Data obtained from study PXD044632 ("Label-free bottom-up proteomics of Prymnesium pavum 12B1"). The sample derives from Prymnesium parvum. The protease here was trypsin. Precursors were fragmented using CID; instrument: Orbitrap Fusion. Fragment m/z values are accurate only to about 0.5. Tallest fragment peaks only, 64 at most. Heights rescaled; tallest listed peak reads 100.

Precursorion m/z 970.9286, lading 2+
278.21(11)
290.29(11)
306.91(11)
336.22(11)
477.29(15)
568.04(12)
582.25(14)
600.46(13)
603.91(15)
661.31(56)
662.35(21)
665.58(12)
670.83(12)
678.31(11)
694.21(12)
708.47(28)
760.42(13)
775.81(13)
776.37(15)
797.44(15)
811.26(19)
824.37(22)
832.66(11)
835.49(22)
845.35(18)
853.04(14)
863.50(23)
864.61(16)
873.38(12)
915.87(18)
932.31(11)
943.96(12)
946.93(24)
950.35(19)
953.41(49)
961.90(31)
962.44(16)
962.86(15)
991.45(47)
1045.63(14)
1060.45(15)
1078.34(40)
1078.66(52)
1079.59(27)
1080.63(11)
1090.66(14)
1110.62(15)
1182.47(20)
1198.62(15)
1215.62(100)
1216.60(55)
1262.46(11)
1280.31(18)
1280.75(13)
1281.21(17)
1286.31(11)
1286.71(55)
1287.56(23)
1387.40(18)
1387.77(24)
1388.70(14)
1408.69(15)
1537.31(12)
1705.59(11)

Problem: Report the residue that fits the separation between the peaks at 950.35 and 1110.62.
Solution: Observed difference: 160.27. Matching residue: cysteine (C) with carbamidomethylation. Residue mass: 160.03.

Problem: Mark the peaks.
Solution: 661.31 -> y5+ | 760.42 -> y6+ +V | 991.45 -> y8+ +C[+57.0215]A | 1078.66 -> y9+ +S | 1215.62 -> y10+ +H | 1286.71 -> y11+ +A | 1387.77 -> y12+ +T | 775.81 -> y13++ +Y | 863.50 -> b8+ | 950.35 -> b9+ +S | 1110.62 -> b10+ +C[+57.0215] | 1408.69 -> b13+ +AVQ | 1060.45 -> y9-H2O+ | 708.47 -> b7-H2O+ | 845.35 -> b8-H2O+ | 932.31 -> b9-H2O+ | 1262.46 -> b12-H2O+ | 961.90 -> p-H2O++ | 662.35 -> y5+ isotope | 864.61 -> b8+ isotope | 1079.59 -> y9+ isotope | 1216.60 -> y10+ isotope | 1287.56 -> y11+ isotope | 1388.70 -> y12+ isotope

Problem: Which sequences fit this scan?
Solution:
1. MSTAYTAHSC[+57.0215]AVQEQTR - 99%

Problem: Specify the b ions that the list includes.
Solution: b8, b9, b10 and b13.